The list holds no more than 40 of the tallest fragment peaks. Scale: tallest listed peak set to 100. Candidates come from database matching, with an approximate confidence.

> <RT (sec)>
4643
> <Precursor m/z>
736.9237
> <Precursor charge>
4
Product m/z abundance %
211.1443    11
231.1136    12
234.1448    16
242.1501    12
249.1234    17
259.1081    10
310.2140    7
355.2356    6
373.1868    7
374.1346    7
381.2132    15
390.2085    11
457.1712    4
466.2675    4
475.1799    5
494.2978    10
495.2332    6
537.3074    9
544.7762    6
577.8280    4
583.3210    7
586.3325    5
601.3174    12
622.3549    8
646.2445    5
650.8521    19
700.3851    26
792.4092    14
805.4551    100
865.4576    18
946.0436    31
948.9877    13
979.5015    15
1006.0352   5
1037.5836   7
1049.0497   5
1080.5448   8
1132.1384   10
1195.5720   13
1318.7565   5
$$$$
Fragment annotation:
mz,ion
390.2085,y4
544.7762,y11^2+
601.3174,y12^2+
650.8521,y13^2+
700.3851,y14^2+
805.4551,y16^2+
537.3074,y16^3+
946.0436,y19^2+
1132.1384,y22^2+
242.1501,b2
355.2356,b3
373.1868,y4-NH3
466.2675,b4-NH3
1037.5836,b9-NH3
1318.7565,b12-NH3
211.1443,int. LP
310.2140,int. PLV
Proposed peptide: QLLQAKPFQPALPLVVLVPSSRGDSAGR (prob. 90%)
Mods: none
Formula: C133H222N38O37
Calculated mass: 2943.6658 Da
Precursor mass error: -0.0 ppm
Bond coverage: 10 of 27
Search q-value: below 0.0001
Protein's organism: Mus musculus
Probable co-eluting peptide: EFDTNGWQLFSK/2 at m/z 736.35, with y2 234.1448, y3 381.2132, y4 494.2978, y5 622.3549, y7 865.4576, y8 979.5015, y9 1080.5448, y10 1195.5720

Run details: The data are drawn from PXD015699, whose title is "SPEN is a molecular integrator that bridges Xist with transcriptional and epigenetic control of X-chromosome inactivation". Taxon: Mus musculus. The sample: material: nuclear extract; extract: GFP-trap immunoprecipitate. Peptides were generated by digestion with trypsin. Setup: Q Exactive HF-X, HCD.